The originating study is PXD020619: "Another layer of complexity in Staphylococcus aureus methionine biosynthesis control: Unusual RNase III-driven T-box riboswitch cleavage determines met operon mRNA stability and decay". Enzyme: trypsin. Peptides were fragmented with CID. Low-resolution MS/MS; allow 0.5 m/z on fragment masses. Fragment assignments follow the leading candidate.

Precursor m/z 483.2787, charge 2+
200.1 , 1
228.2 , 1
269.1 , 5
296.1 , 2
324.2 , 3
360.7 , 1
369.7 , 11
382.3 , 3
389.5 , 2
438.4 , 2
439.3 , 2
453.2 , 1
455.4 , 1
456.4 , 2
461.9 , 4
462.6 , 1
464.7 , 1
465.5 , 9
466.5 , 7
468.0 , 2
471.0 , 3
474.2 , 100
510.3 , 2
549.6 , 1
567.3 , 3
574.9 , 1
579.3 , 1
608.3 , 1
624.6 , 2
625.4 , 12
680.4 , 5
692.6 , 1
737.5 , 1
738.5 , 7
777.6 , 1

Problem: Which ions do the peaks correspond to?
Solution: 269.1: y_3 +GGK[Label:13C(6)15N(2)], 382.3: y_4 +I, 510.3: y_5 +Q, 625.4: y_6 +D, 738.5: y_7 +I, 369.7: y_7++, 324.2: b_3-NH3, 439.3: b_4-NH3, 567.3: b_5-NH3, 680.4: b_6-NH3, 474.2: p-H2O++

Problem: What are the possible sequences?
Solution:
  QVIDQIGGK[Label:13C(6)15N(2)]: very strong

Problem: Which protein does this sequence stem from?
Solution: Peptidase M20 domain-containing protein 2 (NWMN_2037, A0A0H3KI11), residues 111 to 119.

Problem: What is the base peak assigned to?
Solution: mz=474.2; ion=p-H2O++; description=the whole peptide after loss of water

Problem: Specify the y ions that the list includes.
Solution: y3, y4, y5, y6 and y7.